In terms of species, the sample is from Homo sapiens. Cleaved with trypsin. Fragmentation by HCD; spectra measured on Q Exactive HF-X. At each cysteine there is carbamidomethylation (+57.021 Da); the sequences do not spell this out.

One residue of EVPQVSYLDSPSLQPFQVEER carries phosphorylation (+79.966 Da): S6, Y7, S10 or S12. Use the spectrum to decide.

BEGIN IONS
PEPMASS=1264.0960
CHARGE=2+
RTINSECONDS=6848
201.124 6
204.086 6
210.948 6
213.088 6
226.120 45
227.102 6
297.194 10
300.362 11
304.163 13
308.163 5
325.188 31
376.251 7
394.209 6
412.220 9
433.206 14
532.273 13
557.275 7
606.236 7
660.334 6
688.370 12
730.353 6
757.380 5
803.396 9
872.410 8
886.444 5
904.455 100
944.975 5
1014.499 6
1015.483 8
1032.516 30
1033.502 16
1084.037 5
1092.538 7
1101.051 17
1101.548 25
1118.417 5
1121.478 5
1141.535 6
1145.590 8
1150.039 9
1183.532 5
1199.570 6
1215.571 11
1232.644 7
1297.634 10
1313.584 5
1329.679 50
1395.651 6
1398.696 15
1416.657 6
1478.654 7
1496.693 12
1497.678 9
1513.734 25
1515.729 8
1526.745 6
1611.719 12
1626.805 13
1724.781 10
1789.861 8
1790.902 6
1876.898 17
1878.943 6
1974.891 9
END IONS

Placement on S10 fits y10+ at 1232.644 and y11+ at 1329.679; placement on S12 does not. A fit to y12+ at 1496.693, y13+ at 1611.719 and y14+ at 1724.781 is obtained with S10 and not with Y7. Compatible with y12+ at 1496.693, y13+ at 1611.719 and y14+ at 1724.781: S10. Not compatible: S6. Modification site S10, peptide EVPQVSYLDS(+79.97)PSLQPFQVEER.

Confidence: confident, 99%
Peak labels:
201.124: a2+
226.120: PQ internal
304.163: y2+
308.163: b3-H2O+
325.188: VPQ internal
412.220: PQVS internal
433.206: y3+
532.273: y4+
660.334: y5+
688.370: PQVSYL internal
803.396: b7+
886.444: y7-H2O+
904.455: y7+
1014.499: y8-H2O+
1015.483: y8-NH3+
1032.516: y8+
1101.051: y19-H3PO4++
1101.548: y19-H3PO4++ isotope
1141.535: y19-NH3++
1145.590: y9+
1150.039: y19++
1199.570: y20++
1232.644: y10+
1329.679: y11+
1398.696: y12-H3PO4+
1478.654: b13-NH3+
1496.693: y12+
1513.734: y13-H3PO4+
1611.719: y13+
1626.805: y14-H3PO4+
1724.781: y14+
1876.898: y16-H3PO4+
1974.891: y16+